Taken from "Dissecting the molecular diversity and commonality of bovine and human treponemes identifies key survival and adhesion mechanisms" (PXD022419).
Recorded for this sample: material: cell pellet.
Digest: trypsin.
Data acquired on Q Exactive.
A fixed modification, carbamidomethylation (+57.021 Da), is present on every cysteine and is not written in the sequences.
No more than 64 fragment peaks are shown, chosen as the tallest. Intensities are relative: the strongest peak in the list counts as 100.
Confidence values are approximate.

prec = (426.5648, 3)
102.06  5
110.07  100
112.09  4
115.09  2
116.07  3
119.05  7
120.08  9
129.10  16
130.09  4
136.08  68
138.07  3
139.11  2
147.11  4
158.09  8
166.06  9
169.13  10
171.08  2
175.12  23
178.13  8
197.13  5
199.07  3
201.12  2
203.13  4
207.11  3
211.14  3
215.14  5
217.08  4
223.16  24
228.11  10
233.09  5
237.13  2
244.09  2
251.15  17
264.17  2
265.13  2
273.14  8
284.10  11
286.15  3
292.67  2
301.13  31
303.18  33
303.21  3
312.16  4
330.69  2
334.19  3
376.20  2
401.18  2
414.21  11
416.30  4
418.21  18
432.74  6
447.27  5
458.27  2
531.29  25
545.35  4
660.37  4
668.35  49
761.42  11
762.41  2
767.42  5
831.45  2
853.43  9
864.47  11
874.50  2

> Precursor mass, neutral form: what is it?
The calculation (m/z − 1.00728) × 3 returns 1276.673 Da.

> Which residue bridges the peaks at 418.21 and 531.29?
Peak-to-peak difference 113.08; matches leucine or isoleucine (L/I), residue mass 113.08.

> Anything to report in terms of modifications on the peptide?
None.

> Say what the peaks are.
175.12: y1 +R | 303.18: y3 +GA | 418.21: y4 +D | 531.29: y5 +L | 668.35: y6 +H | 767.42: y7 +V | 864.47: y8 +P | 432.74: y8 2+ | 301.13: b2 +YH | 414.21: b3 +I | 158.09: y1-NH3 | 286.15: y3-NH3 | 401.18: y4-NH3 | 273.14: a2 | 169.13: internal PV-CO | 197.13: internal PV | 211.14: internal IP | 223.16: internal HI-CO | 237.13: internal VH | 244.09: internal DGA | 251.15: internal HI | 334.19: internal PVH | 447.27: internal HIPV | 110.07: H immonium | 112.09: R-NH3 immonium | 136.08: Y immonium

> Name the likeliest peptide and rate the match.
YHIPVHLDGAR (very high)
Looks chimeric with: YNELTDELKR (3+, m/z 427.56): 303.21: y2 | 416.30: y3 | 545.35: y4 | 660.37: y5 | 761.42: y6 | 874.50: y7